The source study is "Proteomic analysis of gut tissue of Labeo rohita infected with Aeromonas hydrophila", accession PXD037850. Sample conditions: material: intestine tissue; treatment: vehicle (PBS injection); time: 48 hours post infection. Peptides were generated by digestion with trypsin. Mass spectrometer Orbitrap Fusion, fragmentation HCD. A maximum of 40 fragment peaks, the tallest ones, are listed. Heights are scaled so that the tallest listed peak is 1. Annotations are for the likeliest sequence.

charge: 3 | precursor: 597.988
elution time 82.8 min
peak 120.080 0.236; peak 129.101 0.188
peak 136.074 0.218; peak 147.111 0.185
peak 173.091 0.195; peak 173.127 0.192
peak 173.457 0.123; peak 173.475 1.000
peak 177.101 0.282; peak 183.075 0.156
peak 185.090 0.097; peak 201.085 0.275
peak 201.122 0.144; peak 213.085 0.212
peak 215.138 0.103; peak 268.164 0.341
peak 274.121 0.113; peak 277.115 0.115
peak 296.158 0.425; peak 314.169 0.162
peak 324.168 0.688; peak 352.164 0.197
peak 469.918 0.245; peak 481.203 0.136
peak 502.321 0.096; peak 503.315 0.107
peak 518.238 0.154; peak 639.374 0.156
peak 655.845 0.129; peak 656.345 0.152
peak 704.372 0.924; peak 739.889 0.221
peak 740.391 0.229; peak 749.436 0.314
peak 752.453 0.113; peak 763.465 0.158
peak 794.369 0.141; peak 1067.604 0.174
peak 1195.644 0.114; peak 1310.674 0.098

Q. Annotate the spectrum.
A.
147.111	y1 +K
502.321	y4 +ELL
639.374	y5 +H
752.453	y6 +L
1067.604	y9 +SDL
1195.644	y10 +Q
1310.674	y11 +D
655.845	y11 2+
704.372	y12 2+ +P
739.889	y13 2+ +A
201.085	b2 +EA
314.169	b3 +I
129.101	y1-H2O
183.075	b2-H2O
296.158	b3-H2O
794.369	b8-H2O
173.091	a2
656.345	y11 2+ isotope
740.391	y13 2+ isotope

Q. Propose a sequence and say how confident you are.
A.
* EAIAPDQSDLLHELLK: 0.99

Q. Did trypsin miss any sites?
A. Zero missed sites.

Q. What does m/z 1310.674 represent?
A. The peak at m/z 1310.674 comes from y11, that is, the last 11 residues (DQSDLLHELLK), charge 1+.

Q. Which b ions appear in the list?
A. b2 and b3.

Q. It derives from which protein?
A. Ras GTPase-activating IQGAP1 (ROHU_004109, A0A498NQN9), residues 1299 to 1314 (other genes whose proteins hold it: 1).